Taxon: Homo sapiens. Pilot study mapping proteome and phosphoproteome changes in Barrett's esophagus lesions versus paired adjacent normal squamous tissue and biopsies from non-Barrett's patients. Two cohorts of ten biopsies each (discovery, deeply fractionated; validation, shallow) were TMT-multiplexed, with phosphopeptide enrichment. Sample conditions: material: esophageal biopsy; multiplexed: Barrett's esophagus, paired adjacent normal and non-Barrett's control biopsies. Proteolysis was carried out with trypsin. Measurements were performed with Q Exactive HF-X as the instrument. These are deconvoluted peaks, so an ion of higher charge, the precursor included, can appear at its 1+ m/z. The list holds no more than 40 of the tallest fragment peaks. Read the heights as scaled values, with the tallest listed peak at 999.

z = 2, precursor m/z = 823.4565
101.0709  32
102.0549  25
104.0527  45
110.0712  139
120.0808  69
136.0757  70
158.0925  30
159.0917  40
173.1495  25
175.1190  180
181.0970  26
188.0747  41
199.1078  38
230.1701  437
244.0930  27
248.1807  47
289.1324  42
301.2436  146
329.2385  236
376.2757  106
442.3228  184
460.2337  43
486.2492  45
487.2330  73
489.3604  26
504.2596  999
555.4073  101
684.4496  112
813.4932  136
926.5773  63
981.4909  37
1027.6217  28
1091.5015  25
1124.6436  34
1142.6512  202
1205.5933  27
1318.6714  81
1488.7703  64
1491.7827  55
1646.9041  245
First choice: [TMT6plex]-VLLEELTDPTMR 0.99
Mods: a TMT 6/10/11-plex tag on the N-terminus
Monoisotopic mass: 1644.8959 Da
Precursor error: +1.5 ppm
Bonds covered: 9 of 11
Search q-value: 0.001
Protein's organism: Homo sapiens
Residues whose order the peaks leave open: P9-M11
Assignments: imm E = 102.0549, imm M = 104.0527, y1-17 = 158.0925, y1 = 175.1190, int(PT-18) = 181.0970, int(PT) = 199.1078, cleaved tag = 230.1701, y2-17 = 289.1324, a1 = 301.2436, b1 = 329.2385, b2 = 442.3228, y4-18 = 486.2492, y4-17 = 487.2330, y4 = 504.2596, b3 = 555.4073, b4 = 684.4496, b5 = 813.4932, b6 = 926.5773, b7 = 1027.6217, y9 = 1091.5015, b8-18 = 1124.6436, b8 = 1142.6512